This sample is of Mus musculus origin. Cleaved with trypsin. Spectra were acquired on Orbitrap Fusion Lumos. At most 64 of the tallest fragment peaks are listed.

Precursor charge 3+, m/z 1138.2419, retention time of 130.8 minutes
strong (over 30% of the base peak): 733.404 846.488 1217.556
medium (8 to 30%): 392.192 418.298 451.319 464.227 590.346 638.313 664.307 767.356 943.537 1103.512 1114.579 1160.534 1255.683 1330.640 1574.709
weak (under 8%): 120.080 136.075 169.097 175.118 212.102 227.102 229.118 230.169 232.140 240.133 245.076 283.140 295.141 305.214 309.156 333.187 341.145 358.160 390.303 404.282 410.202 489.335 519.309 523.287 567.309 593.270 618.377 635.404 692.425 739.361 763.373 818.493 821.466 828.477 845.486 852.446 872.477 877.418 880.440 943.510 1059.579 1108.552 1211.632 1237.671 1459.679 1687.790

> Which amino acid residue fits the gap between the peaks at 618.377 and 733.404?
The residue mass of aspartate (D) is 115.027, which matches the gap of 115.027.

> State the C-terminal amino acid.
Arginine, written R.

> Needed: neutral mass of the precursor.
A neutral mass of 3411.704 Da follows from (m/z − 1.00728) × 3.

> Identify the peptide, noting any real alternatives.
[+304.2071]-LAEDLPPNTLDELIDELGGPENVAEMTGR
Chance of being right: 99%

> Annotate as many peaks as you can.
y1	175.118
int(PN)	212.102
int(PE)	227.102
int(DL)	229.118
y2	232.140
int(ED)	245.076
intact tag	305.214
int(PPN)	309.156
y3	333.187
int(PEN)	341.145
int(EDL)	358.160
a1	390.303
int(PPNT)	410.202
b1	418.298
y4	464.227
b2	489.335
int(PPNTL)	523.287
y5	593.270
b3	618.377
int(PPNTLD)	638.313
y6	664.307
b4	733.404
y7	763.373
a5	818.493
b5-H2O	828.477
b5	846.488
y8	877.418
b6	943.537
y10	1103.512
y11	1160.534
y12	1217.556
b9-H2O	1237.671
b9	1255.683
y13	1330.640
y14	1459.679
y15	1574.709
y16	1687.790

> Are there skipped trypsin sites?
There are none.

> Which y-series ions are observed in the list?
y1, y2, y3, y4, y5, y6, y7, y8, y10, y11, y12, y13, y14, y15 and y16.

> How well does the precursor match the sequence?
The deviation from the calculated m/z of 1138.2420 is 0.0 ppm.

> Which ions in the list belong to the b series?
b1, b2, b3, b4, b5, b6 and b9.